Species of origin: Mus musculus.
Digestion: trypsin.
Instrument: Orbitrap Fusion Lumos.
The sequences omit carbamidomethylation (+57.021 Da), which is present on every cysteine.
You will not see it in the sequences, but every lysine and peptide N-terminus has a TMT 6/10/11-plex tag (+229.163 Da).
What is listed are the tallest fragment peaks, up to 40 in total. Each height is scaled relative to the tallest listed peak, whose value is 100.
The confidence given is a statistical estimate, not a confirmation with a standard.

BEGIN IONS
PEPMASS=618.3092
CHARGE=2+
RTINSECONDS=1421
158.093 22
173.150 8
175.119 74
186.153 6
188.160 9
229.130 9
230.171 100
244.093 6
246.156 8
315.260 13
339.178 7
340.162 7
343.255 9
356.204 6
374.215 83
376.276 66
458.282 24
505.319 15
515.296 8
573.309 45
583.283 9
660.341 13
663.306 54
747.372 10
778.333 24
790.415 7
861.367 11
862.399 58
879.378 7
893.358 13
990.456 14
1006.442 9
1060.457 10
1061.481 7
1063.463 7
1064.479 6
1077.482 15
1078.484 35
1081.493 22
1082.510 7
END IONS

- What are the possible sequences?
  LDDSSDQAR (99%)

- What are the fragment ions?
  - 230.17: tag ion
- 374.22: y3
- 175.12: y1
- 862.40: b6
- 663.31: y6
- 573.31: b3
- 778.33: y7
- 458.28: b2
- 158.09: y1-NH3
- 990.46: b7
- 893.36: y8
- 660.34: b4
- 315.26: a1
- 747.37: b5
- 343.26: b1
- 229.13: y2-NH3
- 246.16: y2
- 356.20: y3-H2O
- 244.09: internal-DQ

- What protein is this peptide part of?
  Ankyrin-3 (Ank3, G5E8K5), residues 1810 to 1818.

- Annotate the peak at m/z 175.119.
  The signal at m/z 175.119 corresponds to y1, namely the last residue (R), charge 1+.